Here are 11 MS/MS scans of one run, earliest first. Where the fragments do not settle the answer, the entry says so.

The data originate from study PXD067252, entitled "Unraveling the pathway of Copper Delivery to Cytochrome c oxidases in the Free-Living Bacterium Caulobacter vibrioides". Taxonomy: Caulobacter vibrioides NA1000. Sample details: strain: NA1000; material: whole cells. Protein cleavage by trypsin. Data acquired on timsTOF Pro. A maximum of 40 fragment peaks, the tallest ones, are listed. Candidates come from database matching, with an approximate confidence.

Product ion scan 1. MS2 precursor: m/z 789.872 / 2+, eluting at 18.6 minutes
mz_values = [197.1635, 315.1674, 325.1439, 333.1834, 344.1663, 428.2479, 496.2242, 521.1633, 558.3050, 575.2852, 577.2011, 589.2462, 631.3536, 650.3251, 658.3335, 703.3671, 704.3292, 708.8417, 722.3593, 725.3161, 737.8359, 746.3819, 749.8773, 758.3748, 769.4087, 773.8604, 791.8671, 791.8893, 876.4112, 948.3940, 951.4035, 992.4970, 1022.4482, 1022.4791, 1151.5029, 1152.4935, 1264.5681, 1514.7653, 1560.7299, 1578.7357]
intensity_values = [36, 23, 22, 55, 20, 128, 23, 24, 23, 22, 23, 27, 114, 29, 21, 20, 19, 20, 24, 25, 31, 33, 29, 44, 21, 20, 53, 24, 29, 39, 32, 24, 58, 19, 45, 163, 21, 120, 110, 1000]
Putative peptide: ADKLEEM(+15.99)N(+0.98)GQISAR
Confidence: 80%
Also possible: none in contention
Precursor neutral mass: 1577.729 Da
Peaks accounted for: 315.17 is b3+, 333.18 is y3+, 428.25 is b4+, 631.35 is y6+, 746.38 is y7+, 948.39 is b8+, 1022.45 is y9+, 1151.50 is y10+, 1264.57 is y11+, 1578.74 is precursor+

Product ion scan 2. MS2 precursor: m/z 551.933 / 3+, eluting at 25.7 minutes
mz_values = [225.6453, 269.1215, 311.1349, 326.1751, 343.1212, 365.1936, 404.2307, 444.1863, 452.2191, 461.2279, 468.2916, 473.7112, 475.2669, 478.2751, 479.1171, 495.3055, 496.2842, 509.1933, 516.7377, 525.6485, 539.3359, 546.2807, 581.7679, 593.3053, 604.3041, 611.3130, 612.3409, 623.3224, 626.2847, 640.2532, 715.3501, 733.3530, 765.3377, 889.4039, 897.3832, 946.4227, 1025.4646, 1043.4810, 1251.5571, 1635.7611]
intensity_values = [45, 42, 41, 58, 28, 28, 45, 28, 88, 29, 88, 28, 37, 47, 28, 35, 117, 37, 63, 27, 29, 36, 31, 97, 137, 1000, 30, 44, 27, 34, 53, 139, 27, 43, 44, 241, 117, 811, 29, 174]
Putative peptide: ERPIDPGS(-18.01)SEEAWAK
Confidence: 45%
Also possible: ERPIDPGSS(-18.01)EEAWAK (confidence 45%)
Precursor neutral mass: 1652.777 Da
Peaks accounted for (best match): 269.12 is b2-NH3+, 311.13 is internal-PGS(-18.01)S, 365.19 is b3-H2O+, 404.23 is y3+, 452.22 is b9-H2O++, 461.23 is b9++, 468.29 is a4+, 473.71 is y9++, 475.27 is y4+, 478.28 is b4-H2O+, 496.28 is b4+, 516.74 is b10-H2O++, 593.31 is b5-H2O+, 604.30 is y5+, 611.31 is b5+, 715.35 is y6-H2O+, 733.35 is y6+, 889.40 is y8+, 946.42 is y9+, 1025.46 is y10-H2O+, 1043.48 is y10+

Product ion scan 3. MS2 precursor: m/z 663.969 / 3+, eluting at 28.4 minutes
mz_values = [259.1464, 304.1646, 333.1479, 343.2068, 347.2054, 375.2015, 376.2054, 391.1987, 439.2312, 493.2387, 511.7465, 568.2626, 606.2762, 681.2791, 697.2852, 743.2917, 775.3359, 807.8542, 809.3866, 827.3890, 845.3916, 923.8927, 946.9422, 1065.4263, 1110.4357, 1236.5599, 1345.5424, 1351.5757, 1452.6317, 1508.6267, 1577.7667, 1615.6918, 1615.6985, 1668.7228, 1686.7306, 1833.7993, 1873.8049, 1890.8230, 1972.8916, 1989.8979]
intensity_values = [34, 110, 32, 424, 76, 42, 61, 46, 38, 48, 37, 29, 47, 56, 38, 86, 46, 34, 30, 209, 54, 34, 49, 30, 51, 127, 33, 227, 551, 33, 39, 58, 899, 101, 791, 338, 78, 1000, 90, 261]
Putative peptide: VGFAYTDTDRENYN(+0.98)PAR
Confidence: 50%
Also possible: VGFAYTDTDR(+0.98)ENYNPAR (confidence 20%); VGFAYTDTDREN(+0.98)YNPAR (confidence 15%)
Precursor neutral mass: 1988.885 Da
Peaks accounted for (best match): 304.16 is b3+, 343.21 is y3+, 347.21 is a4+, 375.20 is b4+, 568.26 is y9++, 1236.56 is y10+, 1351.58 is y11+, 1452.63 is y12+, 1615.70 is y13+, 1668.72 is y14-H2O+, 1686.73 is y14+, 1833.80 is y15+, 1873.80 is y16-NH3+, 1890.82 is y16+, 1989.90 is precursor+

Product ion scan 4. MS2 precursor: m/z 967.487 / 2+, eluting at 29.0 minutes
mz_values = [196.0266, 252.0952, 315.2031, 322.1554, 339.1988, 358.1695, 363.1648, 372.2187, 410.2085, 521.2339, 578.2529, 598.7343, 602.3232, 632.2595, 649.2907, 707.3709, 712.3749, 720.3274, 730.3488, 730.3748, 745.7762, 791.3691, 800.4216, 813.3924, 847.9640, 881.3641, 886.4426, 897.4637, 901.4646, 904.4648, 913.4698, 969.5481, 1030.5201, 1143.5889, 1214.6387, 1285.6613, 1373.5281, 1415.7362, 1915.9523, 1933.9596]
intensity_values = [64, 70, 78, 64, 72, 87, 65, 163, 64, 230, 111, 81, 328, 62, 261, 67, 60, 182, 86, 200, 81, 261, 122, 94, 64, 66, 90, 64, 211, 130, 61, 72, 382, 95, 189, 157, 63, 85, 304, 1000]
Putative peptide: ASQAYQAALQ(+0.98)TAQTQGPAK
Confidence: 55%
Also possible: ASQAYQAALQTAQTQ(+0.98)GPAK (confidence 40%)
Precursor neutral mass: 1932.959 Da
Peaks accounted for (best match): 315.20 is y3+, 358.17 is b4+, 363.16 is internal-QAY, 372.22 is y4+, 521.23 is b5+, 632.26 is b6-NH3+, 649.29 is b6+, 707.37 is y14++, 712.37 is y7-NH3+, 720.33 is b7+, 791.37 is b8+, 800.42 is y8+, 886.44 is b9-H2O+, 901.46 is y9+, 904.46 is b9+, 1030.52 is y10+, 1143.59 is y11+, 1214.64 is y12+, 1285.66 is y13+, 1933.96 is precursor+

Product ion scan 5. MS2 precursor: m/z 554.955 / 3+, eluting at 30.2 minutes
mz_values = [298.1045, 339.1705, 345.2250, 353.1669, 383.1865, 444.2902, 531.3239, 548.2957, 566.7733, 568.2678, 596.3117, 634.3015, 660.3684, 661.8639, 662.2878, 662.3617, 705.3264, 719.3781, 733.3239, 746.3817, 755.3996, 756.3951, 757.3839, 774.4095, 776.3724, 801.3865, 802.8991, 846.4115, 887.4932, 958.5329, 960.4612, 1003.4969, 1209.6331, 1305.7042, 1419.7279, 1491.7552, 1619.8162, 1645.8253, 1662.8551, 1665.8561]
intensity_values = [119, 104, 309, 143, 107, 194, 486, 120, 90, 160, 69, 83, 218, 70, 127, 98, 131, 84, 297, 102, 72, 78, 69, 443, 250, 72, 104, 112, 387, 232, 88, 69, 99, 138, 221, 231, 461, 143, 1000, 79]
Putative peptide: AT(-18.01)ADLNHALNESVAVR
Confidence: 80%
Also possible: none in contention
Precursor neutral mass: 1661.843 Da
Peaks accounted for: 345.23 is y3+, 353.17 is b7++, 444.29 is y4+, 531.32 is y5+, 548.30 is y10++, 566.77 is b11++, 568.27 is b6+, 596.31 is y11-H2O++, 660.37 is y6+, 661.86 is y12++, 662.36 is y12++ isotope, 705.33 is b7+, 719.38 is y13++, 746.38 is y14-NH3++, 756.40 is y7-H2O+, 757.38 is y7-NH3+, 774.41 is y7+, 776.37 is b8+, 887.49 is y8+, 958.53 is y9+, 1003.50 is b10+, 1209.63 is y11+, 1305.70 is y12-NH3+, 1419.73 is y13-H2O+, 1491.76 is y14-NH3+, 1662.86 is precursor+

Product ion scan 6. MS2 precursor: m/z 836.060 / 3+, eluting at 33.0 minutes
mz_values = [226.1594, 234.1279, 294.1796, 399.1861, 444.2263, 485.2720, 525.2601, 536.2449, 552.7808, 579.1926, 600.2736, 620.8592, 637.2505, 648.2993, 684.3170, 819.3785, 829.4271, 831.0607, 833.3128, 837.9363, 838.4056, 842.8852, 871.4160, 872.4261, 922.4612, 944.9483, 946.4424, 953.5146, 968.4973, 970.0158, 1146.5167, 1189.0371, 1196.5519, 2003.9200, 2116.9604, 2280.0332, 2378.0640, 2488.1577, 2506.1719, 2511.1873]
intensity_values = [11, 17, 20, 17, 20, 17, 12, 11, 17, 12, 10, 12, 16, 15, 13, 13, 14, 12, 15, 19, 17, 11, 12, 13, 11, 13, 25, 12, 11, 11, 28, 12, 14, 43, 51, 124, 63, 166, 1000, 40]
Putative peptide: KPYNDFGVTVEGQYGEEN(+0.98)FRR
Confidence: 65%
Also possible: KPYNDFGVTVEGQ(+0.98)YGEENFRR (confidence 10%)
Precursor neutral mass: 2505.158 Da
Peaks accounted for (best match): 226.16 is b2+, 536.24 is y8++, 552.78 is b10-NH3++, 600.27 is y9++, 819.38 is b15-H2O++, 842.89 is y14++, 871.42 is y15++, 944.95 is y16++, 2003.92 is y17+, 2378.06 is y20+, 2506.17 is precursor+

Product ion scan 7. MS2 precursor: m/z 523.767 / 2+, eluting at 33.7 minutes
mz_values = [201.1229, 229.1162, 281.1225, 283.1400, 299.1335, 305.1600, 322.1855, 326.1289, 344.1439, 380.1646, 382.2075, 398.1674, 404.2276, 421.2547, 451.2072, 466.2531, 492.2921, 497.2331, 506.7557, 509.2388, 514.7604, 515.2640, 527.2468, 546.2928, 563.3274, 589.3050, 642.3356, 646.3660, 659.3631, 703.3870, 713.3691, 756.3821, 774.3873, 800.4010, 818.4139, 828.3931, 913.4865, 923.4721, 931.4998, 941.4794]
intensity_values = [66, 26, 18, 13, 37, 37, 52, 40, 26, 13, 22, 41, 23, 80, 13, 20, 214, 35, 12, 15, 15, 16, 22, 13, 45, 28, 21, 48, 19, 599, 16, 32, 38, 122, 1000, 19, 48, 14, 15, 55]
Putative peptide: DLDGT(-18.01)AAVFR
Confidence: 90%
Also possible: none in contention
Share of listed intensity explained: 83%
Precursor neutral mass: 1045.519 Da
Residues whose order the peaks leave open: F9-R10
Peaks accounted for: 201.12 is a2+, 229.12 is b2+, 283.14 is internal-GT(-18.01)AA, 305.16 is y2-NH3+, 322.19 is y2+, 344.14 is b3+, 404.23 is y3-NH3+, 421.25 is y3+, 466.25 is y9++, 492.29 is y4+, 514.76 is precursor-H2O++, 515.26 is precursor-H2O++ isotope, 563.33 is y5+, 646.37 is y6+, 703.39 is y7+, 800.40 is y8-H2O+, 818.41 is y8+, 913.49 is y9-H2O+, 931.50 is y9+

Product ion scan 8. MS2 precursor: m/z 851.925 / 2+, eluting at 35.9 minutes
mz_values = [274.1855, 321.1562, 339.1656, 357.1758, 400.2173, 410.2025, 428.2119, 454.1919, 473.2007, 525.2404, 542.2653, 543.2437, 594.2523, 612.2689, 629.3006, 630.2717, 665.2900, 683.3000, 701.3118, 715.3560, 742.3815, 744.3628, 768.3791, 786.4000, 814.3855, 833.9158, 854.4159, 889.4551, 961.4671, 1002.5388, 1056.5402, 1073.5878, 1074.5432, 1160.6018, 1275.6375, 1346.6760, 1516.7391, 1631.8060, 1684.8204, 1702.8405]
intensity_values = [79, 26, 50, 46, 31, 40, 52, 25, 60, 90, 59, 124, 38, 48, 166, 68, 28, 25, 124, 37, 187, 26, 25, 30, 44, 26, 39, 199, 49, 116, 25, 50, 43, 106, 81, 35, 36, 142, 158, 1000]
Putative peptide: APTSADSALFLSNGD(-18.01)VR
Confidence: 80%
Also possible: APTSADSALFLS(-18.01)NGDVR (confidence 5%)
Precursor neutral mass: 1701.835 Da
Peaks accounted for (best match): 274.19 is y2+, 339.17 is b4-H2O+, 357.18 is b4+, 400.22 is a5+, 410.20 is b5-H2O+, 428.21 is b5+, 525.24 is b6-H2O+, 542.27 is y5+, 543.24 is b6+, 612.27 is b7-H2O+, 629.30 is y6+, 630.27 is b7+, 683.30 is b8-H2O+, 701.31 is b8+, 742.38 is y7+, 786.40 is a9+, 814.39 is b9+, 889.46 is y8+, 961.47 is b10+, 1002.54 is y9+, 1056.54 is b11-H2O+, 1073.59 is y10+, 1074.54 is b11+, 1160.60 is y11+, 1275.64 is b13+, 1346.68 is y13+, 1516.74 is y15-H2O+, 1631.81 is y16+, 1702.84 is precursor+

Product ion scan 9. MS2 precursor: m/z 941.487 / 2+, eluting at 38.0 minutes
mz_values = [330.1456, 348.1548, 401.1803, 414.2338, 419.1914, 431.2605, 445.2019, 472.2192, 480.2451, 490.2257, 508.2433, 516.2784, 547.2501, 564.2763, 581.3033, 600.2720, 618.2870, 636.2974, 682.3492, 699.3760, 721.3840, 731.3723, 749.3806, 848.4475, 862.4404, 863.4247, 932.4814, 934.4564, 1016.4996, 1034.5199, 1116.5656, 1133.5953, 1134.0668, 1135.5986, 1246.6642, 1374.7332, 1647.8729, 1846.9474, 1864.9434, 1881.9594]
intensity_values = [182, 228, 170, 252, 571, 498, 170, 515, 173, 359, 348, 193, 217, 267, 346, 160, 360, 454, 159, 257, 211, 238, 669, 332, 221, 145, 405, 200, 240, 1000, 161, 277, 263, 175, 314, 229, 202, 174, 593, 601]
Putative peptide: AYTTAQLVTAYT(-18.01)NANLGK
Confidence: 35%
Also possible: none in contention
Precursor neutral mass: 1880.959 Da
Peaks accounted for: 414.23 is y4-NH3+, 419.19 is b4-H2O+, 431.26 is y4+, 480.25 is a5+, 490.23 is b5-H2O+, 508.24 is b5+, 618.29 is b6-H2O+, 636.30 is b6+, 682.35 is y7-NH3+, 699.38 is y7+, 721.38 is a7+, 731.37 is b7-H2O+, 749.38 is b7+, 848.45 is b8+, 862.44 is y8+, 932.48 is precursor-H2O++, 1034.52 is y10+, 1116.57 is y11-NH3+, 1133.60 is y11+, 1246.66 is y12+, 1374.73 is y13+, 1647.87 is y16+, 1881.96 is precursor+

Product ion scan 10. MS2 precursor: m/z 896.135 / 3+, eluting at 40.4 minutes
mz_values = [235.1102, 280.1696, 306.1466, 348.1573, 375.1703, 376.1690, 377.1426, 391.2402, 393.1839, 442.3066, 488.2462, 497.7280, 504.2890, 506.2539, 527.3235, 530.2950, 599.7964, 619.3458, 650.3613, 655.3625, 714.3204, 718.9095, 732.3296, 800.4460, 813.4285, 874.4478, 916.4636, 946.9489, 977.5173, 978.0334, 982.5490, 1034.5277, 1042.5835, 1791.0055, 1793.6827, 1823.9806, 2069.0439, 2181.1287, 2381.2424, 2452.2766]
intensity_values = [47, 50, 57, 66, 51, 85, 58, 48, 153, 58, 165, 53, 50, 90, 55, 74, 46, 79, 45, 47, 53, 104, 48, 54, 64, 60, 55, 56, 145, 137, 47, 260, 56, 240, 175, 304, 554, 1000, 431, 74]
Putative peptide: SFASIIN(+0.98)EPQGAIMSVGAGEQRPVVK
Confidence: 50%
Also possible: SFASIINEPQGAIMSVGAGEQ(+0.98)RPVVK (confidence 10%); SFASIINEPQ(+0.98)GAIMSVGAGEQRPVVK (confidence 10%)
Precursor neutral mass: 2685.383 Da
Peaks accounted for (best match): 235.11 is b2+, 306.15 is b3+, 375.17 is b4-H2O+, 393.18 is b4+, 442.31 is y4+, 488.25 is b5-H2O+, 506.25 is b5+, 619.35 is b6+, 1034.53 is y20++, 1823.98 is y18+, 2181.13 is y21+, 2381.24 is y23+, 2452.28 is y24+

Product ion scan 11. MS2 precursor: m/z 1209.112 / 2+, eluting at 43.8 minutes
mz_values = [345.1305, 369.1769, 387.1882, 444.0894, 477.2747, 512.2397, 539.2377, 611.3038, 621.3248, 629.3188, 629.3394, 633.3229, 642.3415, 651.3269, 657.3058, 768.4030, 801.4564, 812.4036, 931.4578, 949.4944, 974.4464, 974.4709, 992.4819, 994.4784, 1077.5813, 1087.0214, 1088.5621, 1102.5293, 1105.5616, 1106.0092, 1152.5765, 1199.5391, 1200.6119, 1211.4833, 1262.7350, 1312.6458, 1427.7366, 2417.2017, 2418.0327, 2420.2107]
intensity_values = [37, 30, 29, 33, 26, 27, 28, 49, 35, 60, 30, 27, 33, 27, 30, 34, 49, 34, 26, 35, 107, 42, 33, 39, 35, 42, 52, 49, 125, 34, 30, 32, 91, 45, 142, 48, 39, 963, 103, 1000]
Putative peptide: IEQ(+0.98)GTVLSYLPIQPGDTVDSQR
Confidence: 85%
Also possible: none in contention
Share of listed intensity explained: 48%
Precursor neutral mass: 2416.209 Da
Residues whose order the peaks leave open: E2-V6, L7-Y9, P11-I12, P14-R22
Peaks accounted for: 387.19 is internal-Q(+0.98)GTV, 512.24 is b5-H2O+, 611.30 is b6-H2O+, 629.32 is b6+, 812.40 is b8-NH3+, 974.45 is y9+, 974.47 is b9-H2O+, 992.48 is b9+, 1077.58 is a10+, 1088.56 is b10-NH3+, 1102.53 is y10+, 1105.56 is b10+, 1152.58 is y21++, 1200.61 is precursor-NH3++, 1312.65 is y12+, 2417.20 is precursor+